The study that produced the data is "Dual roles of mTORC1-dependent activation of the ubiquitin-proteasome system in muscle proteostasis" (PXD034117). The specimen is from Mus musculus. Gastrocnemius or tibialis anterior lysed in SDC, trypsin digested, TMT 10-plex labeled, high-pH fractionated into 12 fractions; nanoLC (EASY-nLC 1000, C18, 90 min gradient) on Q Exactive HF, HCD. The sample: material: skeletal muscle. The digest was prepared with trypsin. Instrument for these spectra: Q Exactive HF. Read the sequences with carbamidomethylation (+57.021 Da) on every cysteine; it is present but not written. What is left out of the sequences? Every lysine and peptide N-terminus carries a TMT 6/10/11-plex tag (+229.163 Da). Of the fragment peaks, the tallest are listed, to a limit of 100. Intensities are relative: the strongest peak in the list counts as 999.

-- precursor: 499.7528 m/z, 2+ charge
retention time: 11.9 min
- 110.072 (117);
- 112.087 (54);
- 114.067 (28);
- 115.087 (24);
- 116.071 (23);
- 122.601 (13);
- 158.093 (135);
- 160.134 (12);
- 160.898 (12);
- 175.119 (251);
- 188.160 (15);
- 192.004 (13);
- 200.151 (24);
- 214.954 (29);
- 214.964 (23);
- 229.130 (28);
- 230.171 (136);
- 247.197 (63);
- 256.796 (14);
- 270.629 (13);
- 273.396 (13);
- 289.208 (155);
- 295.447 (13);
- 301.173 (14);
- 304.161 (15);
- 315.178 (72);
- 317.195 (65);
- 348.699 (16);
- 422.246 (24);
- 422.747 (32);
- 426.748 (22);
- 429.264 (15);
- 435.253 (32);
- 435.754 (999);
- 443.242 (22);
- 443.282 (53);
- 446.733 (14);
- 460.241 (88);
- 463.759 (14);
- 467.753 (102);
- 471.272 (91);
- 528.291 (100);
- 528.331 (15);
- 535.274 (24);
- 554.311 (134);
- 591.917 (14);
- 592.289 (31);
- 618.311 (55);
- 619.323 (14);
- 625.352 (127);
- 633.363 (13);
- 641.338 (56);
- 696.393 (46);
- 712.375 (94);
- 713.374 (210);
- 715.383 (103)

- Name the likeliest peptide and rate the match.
  1. SM(ox)AM(ox)AAR [90%]

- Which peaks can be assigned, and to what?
  175.119: y1
289.208: a1
230.171: intact tag
158.093: y1-NH3
467.753: parent-CH4SO^2
317.195: y3
618.311: b4-CH4SO
112.087: immonium R-NH3
229.130: y2-NH3
535.274: b3